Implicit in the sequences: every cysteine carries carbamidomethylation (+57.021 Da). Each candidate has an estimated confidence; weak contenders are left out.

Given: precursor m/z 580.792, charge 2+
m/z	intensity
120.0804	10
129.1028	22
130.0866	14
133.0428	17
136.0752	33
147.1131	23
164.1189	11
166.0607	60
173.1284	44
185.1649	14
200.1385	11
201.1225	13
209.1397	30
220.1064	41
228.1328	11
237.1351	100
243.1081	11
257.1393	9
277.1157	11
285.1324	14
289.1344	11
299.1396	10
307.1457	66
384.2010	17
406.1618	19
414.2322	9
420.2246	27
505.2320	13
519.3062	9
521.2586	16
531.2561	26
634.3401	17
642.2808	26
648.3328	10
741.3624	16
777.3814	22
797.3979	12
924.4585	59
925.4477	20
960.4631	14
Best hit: VHFEEVLCK, probability 99%
Modifications: only the fixed ones
Chemical formula: C52H81N13O15S
Bond coverage: 8 of 8
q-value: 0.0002
Protein: Protein Niban 2 (Niban2, B4F7E8)
Organism: Rattus norvegicus
Precursor neutral mass: 1159.569 Da
Order taken from the database: none
Explained peaks:
immonium F 120.08
y1-H2O 129.10
y1-NH3 130.09
immonium C(cam) 133.04
y1 147.11
a2 209.14
b2 237.14
internal-HF-CO 257.14
internal-HF 285.13
y2-H2O 289.13
y2 307.15
b3 384.20
internal-FEE 406.16
y3 420.22
internal-FEEV 505.23
y4 519.31
y8(2+) 531.26
b5 642.28
y5 648.33
b6 741.36
y6 777.38
y7 924.46

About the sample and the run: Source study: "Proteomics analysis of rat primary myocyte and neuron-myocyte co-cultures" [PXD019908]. This sample is of Rattus norvegicus origin. Experimental condition: material: neonatal cardiomyocyte and sympathetic neuron co-culture cells; treatment: co-culture with sympathetic stellate neurons. Proteins were digested with trypsin. What were the spectra measured on? Q Exactive.